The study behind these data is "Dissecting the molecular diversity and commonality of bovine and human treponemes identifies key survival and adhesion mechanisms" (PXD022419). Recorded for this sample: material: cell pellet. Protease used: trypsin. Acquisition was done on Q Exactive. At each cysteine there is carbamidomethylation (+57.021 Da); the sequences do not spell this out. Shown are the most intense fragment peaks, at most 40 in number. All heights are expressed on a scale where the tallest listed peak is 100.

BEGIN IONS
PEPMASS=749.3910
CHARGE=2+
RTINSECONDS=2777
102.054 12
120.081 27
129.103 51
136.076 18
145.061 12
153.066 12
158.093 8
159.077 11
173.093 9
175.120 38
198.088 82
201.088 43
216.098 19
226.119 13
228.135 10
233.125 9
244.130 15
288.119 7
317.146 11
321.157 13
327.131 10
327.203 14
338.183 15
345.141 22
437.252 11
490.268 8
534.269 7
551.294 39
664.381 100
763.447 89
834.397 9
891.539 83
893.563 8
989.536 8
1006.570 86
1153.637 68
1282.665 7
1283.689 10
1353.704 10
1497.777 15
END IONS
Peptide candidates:
1) GSAEFDKVINVYR [99%]
Mass error: +3.4 ppm | Intensity explained: 88% | Protein match: LysM domain protein (FUT82_15720, A0A0B7H2T3) | Stretches of unproven order: G1-S2
Fragment assignments: 102.054 imm. E, 120.081 imm. F, 136.076 imm. Y, 145.061 b2, 158.093 y1-NH3, 159.077 int. SA, 173.093 int. AE-CO, 175.120 y1, 198.088 b3-H2O, 201.088 int. AE, 216.098 b3, 228.135 int. IN, 244.130 int. DK, 288.119 int. SAE, 317.146 a4, 321.157 y2-NH3, 327.131 b4-H2O, 327.203 int. VIN, 338.183 y2, 345.141 b4, 437.252 y3, 490.268 int. FDKV, 534.269 y4-NH3, 551.294 y4, 664.381 y5, 763.447 y6, 834.397 b8, 891.539 y7, 989.536 y8-NH3, 1006.570 y8, 1153.637 y9, 1497.777 prec